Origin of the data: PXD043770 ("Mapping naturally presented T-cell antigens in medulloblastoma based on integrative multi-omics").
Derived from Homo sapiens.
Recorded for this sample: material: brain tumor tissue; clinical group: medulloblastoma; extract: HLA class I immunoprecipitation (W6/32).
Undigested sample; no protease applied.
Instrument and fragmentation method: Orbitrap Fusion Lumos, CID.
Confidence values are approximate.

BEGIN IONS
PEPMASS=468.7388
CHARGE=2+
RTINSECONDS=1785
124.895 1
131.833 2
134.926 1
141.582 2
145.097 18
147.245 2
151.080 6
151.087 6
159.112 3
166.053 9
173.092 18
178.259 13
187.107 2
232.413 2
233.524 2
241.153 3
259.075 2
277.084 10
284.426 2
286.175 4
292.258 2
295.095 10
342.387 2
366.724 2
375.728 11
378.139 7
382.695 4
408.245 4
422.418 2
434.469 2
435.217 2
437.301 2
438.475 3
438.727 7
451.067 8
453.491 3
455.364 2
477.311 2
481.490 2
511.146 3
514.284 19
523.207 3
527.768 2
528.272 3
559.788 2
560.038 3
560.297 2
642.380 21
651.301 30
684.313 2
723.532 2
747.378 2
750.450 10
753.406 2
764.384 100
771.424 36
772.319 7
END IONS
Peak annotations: 166.05 = y1 +M(ox) | 295.10 = y2 +E | 523.21 = y4 +EV | 651.30 = y5 +K | 764.38 = y6 +L | 382.70 = y6^2+ | 173.09 = b2 +TA | 286.18 = b3 +L | 642.38 = b6 +KEV | 771.42 = b7 +E | 277.08 = y2-18 | 753.41 = b7-18 | 145.10 = a2
Rank 1: TALKEVEM(ox)
Conf.: 99%
Modifications: oxidation on M8
Molecular formula: C39H69N9O15S
Calculated monoisotopic mass: 935.4634 Da
Cleavages seen: 5 of 7
Protein: Phosphatidylinositol 3,4,5-trisphosphate-dependent Rac exchanger 2 protein (PREX2, Q70Z35)
Organism: Homo sapiens
Order taken from the database: T1-A2, E5-V6